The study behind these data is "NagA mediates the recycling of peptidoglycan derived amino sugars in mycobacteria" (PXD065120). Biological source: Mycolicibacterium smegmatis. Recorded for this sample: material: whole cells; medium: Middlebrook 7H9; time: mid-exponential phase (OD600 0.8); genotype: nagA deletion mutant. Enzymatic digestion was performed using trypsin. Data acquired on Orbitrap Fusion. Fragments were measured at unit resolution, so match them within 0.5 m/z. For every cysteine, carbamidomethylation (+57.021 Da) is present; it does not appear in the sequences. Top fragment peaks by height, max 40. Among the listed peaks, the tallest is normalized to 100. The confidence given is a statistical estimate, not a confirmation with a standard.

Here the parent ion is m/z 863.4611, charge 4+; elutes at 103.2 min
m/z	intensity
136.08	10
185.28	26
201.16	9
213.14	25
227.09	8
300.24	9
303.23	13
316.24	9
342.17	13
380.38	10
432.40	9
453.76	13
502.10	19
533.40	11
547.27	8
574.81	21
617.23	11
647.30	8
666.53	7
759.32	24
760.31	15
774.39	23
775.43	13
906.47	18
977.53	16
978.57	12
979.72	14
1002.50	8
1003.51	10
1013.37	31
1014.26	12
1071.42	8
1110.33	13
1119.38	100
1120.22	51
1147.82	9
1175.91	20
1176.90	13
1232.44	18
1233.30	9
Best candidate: LVEAFGEEILLPDGALNRPALAAIAFPDDEKR (0.90)
PTMs: none
Elemental formula: C156H248N40O48
Calculated mass: 3449.8195 Da
Error: -1.2 ppm
Explained intensity: 60%
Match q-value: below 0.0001
Source protein: Dephospho-CoA kinase (coaE, A4ZHS9)
Protein positions: 49-80
Order not fixed by the main ion series: L1-V2, A4-G6, E7-L10, P12-D13, G14-I24, P27-D28, K31-R32
What each peak is: 1119.38 (y21++), 1013.37 (y19++), 185.28 (a2), 213.14 (b2), 759.32 (y6), 1175.91 (y22++), 1232.44 (y23++ or y11), 906.47 (y7), 977.53 (y8), 760.31 (y6 iso1), 303.23 (y2), 1110.33 (b21++ or y21-H2O++), 342.17 (b3), 453.76 (y7++), 978.57 (y8 iso1), 617.23 (b6), 380.38 (y6++), 432.40 (y3), 547.27 (y4), 647.30 (b12-H2O++)